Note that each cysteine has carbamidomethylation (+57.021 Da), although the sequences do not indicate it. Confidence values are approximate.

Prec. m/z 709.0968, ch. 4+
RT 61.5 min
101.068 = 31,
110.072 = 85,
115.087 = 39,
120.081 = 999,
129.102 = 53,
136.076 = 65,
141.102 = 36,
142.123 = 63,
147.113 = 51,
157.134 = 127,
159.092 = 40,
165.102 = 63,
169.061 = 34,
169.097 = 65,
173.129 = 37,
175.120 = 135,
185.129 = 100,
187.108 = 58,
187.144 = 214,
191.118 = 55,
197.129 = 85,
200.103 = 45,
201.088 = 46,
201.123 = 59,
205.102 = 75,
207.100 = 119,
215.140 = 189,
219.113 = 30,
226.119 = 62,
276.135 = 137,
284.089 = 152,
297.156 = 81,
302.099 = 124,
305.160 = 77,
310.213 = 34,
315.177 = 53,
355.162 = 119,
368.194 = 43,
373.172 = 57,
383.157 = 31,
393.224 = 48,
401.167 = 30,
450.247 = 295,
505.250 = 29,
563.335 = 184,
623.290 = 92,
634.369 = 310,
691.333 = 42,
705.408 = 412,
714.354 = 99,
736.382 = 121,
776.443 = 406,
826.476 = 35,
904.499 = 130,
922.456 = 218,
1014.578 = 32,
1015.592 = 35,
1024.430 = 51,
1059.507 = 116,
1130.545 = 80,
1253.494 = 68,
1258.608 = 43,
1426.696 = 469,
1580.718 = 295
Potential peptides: {"ITINDGQTHPVDSSDMAFQAAAIGAFR": "highly likely"}
PTMs: none
Elemental formula: C122H189N35O41S
Backbone bonds with an ion: 10 of 26
Protein: Elongation factor G (fusA, A0AA87NRK8)
Protein positions: 560-586
Precursor neutral mass: 2832.358 Da
Order taken from the database: I1-T2, I3-D15, M16-F18, A25-F26
Peak identities:
ion	m/z
immonium H	110.072
immonium F	120.081
internal-AI-CO	157.134
y1+	175.120
internal-AI	185.129
a2+	187.144
internal-AF-CO	191.118
b2-H2O+	197.129
internal-QA	200.103
b2+	215.140
internal-AF	219.113
internal-FQ	276.135
y2-NH3+	305.160
b3-H2O+	310.213
y3+	393.224
y4+	450.247
y5+	563.335
y6+	634.369
y7+	705.408
y8+	776.443
y9+	904.499
y22-NH3++	1130.545
b15+	1580.718

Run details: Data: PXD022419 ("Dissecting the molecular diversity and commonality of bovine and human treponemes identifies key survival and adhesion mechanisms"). Sample conditions: material: cell pellet. Peptides were produced with trypsin as the protease. The data come from Q Exactive.